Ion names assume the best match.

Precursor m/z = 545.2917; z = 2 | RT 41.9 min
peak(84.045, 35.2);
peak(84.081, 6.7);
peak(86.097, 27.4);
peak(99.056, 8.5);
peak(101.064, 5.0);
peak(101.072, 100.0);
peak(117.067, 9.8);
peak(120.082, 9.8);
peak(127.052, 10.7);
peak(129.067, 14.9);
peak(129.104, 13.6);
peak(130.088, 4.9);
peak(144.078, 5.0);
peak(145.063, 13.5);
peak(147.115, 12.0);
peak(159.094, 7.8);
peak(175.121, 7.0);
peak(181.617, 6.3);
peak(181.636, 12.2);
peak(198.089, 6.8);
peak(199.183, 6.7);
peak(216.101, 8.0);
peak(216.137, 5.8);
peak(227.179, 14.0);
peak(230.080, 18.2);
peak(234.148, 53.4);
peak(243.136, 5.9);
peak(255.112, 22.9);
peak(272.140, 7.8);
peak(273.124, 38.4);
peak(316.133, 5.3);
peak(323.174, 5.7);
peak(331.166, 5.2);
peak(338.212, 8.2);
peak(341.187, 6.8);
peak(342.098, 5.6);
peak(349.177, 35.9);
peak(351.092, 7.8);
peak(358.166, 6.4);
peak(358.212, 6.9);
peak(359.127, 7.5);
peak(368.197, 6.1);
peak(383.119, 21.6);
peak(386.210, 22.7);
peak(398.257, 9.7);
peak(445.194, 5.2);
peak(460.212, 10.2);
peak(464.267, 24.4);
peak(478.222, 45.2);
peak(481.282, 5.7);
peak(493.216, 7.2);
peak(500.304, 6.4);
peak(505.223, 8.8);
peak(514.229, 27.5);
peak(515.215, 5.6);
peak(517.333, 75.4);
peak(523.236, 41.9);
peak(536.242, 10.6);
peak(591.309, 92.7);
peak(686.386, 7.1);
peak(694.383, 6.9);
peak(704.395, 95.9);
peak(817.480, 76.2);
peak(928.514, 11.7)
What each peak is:
y1 147.115
y2 234.148
y3 349.177
y4 478.222
y5 591.309
y6 704.395
y7 817.480
b2 145.063
b3 273.124
b4 386.210
y1-H2O 129.104
y1-NH3 130.088
y2-H2O 216.137
y3-H2O 331.166
y4-H2O 460.212
y6-H2O 686.386
y8-NH3 928.514
y8-H2O²⁺ 464.267
b2-H2O 127.052
b3-H2O 255.112
b4-H2O 368.197
b5-H2O 481.282
a2 117.067
a4 358.212
int SQ-H2O 198.089
int LL-CO 199.183
int SQ 216.101
int LL 227.179
int LE 243.136
int LED 358.166
immonium E-H2O 84.045
immonium K-NH3 84.081
immonium L/I 86.097
immonium Q 101.072
Ranking:
1. GSQLLLEDSK - secure
Modified residues: none
Theoretical neutral mass: 1088.5714 Da
Share of listed intensity explained: 69%

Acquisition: The sample material stems from Arabidopsis thaliana. Protease for the digest: trypsin. Instrument: Orbitrap Fusion, HCD.